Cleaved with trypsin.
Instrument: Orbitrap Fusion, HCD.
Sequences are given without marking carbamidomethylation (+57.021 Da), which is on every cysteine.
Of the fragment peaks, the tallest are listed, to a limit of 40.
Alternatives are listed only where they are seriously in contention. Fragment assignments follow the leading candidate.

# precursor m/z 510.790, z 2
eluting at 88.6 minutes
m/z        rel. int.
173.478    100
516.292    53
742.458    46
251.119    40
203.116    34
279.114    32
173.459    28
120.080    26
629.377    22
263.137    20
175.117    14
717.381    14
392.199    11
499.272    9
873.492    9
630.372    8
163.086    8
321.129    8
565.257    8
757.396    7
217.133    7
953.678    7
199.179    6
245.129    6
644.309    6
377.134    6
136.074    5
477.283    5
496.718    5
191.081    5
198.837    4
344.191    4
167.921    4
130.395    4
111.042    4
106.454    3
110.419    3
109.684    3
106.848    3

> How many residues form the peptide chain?
8 amino acid residues.

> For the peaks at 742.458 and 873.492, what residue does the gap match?
The difference is 131.034, which corresponds to methionine (M), residue mass 131.040.

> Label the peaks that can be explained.
175.12 (y1) | 516.29 (y4) | 629.38 (y5) | 742.46 (y6) | 873.49 (y7) | 279.11 (b2) | 392.20 (b3) | 251.12 (a2) | 217.13 (int ML-CO) | 245.13 (int ML) | 120.08 (imm(F))

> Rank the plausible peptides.
1. FMLLPMIR, probability 0.99

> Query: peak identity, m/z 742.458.
m/z 742.458 represents y6, namely the last 6 residues (LLPMIR), charge 1+.

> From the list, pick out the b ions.
b2 and b3.

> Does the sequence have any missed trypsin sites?
It has none.

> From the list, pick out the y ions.
y1, y4, y5, y6 and y7.